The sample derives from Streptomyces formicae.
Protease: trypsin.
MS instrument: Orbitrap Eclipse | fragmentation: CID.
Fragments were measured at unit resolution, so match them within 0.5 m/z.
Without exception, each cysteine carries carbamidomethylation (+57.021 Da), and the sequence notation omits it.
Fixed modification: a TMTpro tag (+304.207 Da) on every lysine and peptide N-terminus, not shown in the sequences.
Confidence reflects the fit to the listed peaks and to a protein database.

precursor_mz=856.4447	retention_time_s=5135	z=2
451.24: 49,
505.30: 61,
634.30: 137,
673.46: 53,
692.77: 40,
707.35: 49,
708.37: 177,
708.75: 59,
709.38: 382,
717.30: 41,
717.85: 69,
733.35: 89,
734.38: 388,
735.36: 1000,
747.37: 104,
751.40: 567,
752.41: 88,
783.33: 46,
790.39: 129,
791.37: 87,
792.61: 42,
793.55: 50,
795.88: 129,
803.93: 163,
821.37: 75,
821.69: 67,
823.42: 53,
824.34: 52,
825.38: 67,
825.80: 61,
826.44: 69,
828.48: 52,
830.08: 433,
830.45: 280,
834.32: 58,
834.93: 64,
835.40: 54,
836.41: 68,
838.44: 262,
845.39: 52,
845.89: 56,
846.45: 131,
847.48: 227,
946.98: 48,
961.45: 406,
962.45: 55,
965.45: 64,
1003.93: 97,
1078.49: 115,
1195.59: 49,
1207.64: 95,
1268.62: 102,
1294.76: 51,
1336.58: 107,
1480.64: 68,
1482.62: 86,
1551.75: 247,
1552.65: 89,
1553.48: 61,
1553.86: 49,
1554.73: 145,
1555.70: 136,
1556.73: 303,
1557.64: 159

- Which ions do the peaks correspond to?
  y7 (751.40); y9 +VD (965.45); y10 +L (1078.49); y11 +E (1207.64); y12 +E (1336.58); b2 +AE (505.30); b3 +E (634.30); b4 +L (747.37); b5 +V (846.45); b6 +D (961.45); b8 +SF (1195.59); b9 +V (1294.76); b11 +GE (1480.64); y7-H2O (733.35); b5-H2O (828.48); parent-H2O++ (847.48); y7 M+1 (752.41); b6 M+1 (962.45)

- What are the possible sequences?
  AEELVDSFVGEGR
Posterior probability: 99%

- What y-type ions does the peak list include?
  y7, y9, y10, y11 and y12.

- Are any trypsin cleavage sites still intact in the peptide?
  No site was missed.